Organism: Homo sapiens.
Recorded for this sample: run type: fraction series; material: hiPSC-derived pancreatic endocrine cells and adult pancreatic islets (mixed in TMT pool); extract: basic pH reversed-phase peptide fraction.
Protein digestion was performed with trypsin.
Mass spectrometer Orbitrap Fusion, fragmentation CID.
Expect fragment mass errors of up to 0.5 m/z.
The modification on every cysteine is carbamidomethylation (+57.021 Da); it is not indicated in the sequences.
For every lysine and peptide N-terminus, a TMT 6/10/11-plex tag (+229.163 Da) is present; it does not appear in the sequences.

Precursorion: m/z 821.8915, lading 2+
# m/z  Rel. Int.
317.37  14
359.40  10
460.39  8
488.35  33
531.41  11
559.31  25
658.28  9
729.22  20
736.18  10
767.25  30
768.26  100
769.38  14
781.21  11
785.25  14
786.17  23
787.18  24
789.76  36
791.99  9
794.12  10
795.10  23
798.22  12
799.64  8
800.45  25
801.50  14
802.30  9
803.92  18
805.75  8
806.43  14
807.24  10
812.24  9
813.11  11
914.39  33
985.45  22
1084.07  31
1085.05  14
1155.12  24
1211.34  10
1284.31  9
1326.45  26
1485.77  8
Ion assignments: 658.28 [y6+], 729.22 [y7+ +A], 1084.07 [y10+ +PEE], 1284.31 [y12+ +EA], 488.35 [b2+ +EE], 559.31 [b3+ +A], 785.25 [b5+ +PE], 914.39 [b6+ +E], 985.45 [b7+ +A], 1211.34 [b9+ +PE], 1326.45 [b10+ +D], 767.25 [b5-H2O+], 531.41 [a3+], 813.11 [parent-H2O++], 1085.05 [y10+ isotope]
Peptide call: EEAPEEAPEDAAR
Estimated confidence: near certain, 99%
Modified residues: only the fixed ones | Elemental formula: C65[13C]4H108N17[15N]O28 | Calculated monoisotopic mass: 1641.7685 Da | Error: -0.0 ppm | Share of listed intensity explained: 40% | Bond coverage: 8 of 12 | Source protein: Protein lin-28 homolog A (LIN28A, Q9H9Z2) | Location: 18-30